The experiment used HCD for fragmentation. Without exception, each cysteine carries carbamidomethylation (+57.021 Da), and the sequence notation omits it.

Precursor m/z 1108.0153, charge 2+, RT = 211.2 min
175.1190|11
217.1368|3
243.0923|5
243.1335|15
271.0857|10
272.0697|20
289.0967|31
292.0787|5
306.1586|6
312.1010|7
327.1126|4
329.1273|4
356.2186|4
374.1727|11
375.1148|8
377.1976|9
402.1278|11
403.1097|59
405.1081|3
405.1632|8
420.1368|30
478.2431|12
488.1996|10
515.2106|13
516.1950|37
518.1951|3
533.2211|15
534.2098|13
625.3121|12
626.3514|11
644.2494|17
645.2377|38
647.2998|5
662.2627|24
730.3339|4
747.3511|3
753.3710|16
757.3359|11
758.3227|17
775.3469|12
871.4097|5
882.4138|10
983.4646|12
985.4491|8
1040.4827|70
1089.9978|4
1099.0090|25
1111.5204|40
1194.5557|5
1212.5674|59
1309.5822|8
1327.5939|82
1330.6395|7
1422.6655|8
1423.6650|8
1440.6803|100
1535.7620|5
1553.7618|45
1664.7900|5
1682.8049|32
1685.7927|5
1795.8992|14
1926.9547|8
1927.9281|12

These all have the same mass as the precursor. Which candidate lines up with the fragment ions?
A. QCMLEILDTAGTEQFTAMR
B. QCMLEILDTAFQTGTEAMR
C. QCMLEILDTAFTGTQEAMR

(A)
The matched b and y ions number 21 for A, 17 for B and 18 for C.

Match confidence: very high, 99%
Matched peaks: 175.1190 = y1, 243.1335 = internal LE, 271.0857 = b2-H2O, 272.0697 = b2-NH3, 289.0967 = b2, 292.0787 = internal CM, 306.1586 = y2, 356.2186 = internal LEI, 374.1727 = internal MLE, 377.1976 = y3, 402.1278 = b3-H2O, 403.1097 = b3-NH3, 405.1632 = internal CML, 420.1368 = b3, 478.2431 = y4, 515.2106 = b4-H2O, 516.1950 = b4-NH3, 533.2211 = b4, 625.3121 = y5, 644.2494 = b5-H2O, 645.2377 = b5-NH3, 662.2627 = b5, 747.3511 = a6, 753.3710 = y6, 757.3359 = b6-H2O, 758.3227 = b6-NH3, 775.3469 = b6, 871.4097 = b7-NH3, 882.4138 = y7, 983.4646 = y8, 985.4491 = b8-H2O, 1040.4827 = y9, 1099.0090 = precursor-H2O²⁺, 1111.5204 = y10, 1194.5557 = y11-H2O, 1212.5674 = y11, 1309.5822 = y12-H2O, 1327.5939 = y12, 1422.6655 = y13-H2O, 1423.6650 = y13-H2O+i, 1440.6803 = y13, 1535.7620 = y14-H2O, 1553.7618 = y14, 1664.7900 = y15-H2O, 1682.8049 = y15, 1795.8992 = y16